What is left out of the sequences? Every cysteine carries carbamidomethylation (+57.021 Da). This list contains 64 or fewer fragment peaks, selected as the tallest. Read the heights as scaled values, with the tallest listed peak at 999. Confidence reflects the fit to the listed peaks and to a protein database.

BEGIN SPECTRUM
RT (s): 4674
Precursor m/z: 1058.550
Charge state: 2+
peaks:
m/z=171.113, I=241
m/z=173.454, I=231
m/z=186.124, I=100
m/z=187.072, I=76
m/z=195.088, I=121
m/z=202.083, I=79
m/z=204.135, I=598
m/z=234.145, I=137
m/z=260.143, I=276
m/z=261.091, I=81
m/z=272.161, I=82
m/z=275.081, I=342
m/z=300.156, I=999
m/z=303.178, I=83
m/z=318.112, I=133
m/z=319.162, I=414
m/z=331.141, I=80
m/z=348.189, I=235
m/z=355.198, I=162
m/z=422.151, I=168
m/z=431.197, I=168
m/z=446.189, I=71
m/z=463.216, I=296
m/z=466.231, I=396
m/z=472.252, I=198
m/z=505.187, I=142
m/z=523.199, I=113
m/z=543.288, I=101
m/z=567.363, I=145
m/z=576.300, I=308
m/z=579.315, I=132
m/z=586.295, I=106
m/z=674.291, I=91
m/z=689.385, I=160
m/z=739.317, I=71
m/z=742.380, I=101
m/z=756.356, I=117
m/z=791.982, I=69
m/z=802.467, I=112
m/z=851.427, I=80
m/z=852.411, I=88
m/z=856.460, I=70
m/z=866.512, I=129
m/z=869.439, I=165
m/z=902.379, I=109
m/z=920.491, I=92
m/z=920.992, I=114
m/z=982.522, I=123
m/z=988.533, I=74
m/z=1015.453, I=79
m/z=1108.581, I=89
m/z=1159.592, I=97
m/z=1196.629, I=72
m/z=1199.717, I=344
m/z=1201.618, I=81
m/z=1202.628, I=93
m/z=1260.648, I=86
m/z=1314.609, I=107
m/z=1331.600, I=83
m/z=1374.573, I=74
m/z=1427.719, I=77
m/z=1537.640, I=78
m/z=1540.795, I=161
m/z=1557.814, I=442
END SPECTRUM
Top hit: LGEMKPSLTGNGELIIDNSK
Certainty: almost certain
Next best: none in contention
Organism: Fusobacterium nucleatum | Precursor neutral mass: 2115.085 Da
What each peak is: 234.145 [y2 +SK]; 348.189 [y3 +N]; 463.216 [y4 +D]; 576.300 [y5 +I]; 689.385 [y6 +I]; 802.467 [y7 +L]; 988.533 [y9 +GE]; 1159.592 [y11 +GN]; 1260.648 [y12 +T]; 1557.814 [y15 +PSL]; 171.113 [b2 +LG]; 300.156 [b3 +E]; 431.197 [b4 +M]; 856.460 [b8]; 1427.719 [b14]; 1540.795 [b15 +I]; 446.189 [y4-NH3]; 272.161 [a3]; 318.112 [internal GEM]

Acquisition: Organism(s): Fusobacterium nucleatum subsp. nucleatum ATCC 23726. Conditions of this sample: strain: ATCC 23726; material: cells; genome: NZ_CP028109.1. The peptides come from proteins digested with trypsin. The mass spectrometer used was Orbitrap Fusion, with HCD as the fragmentation method.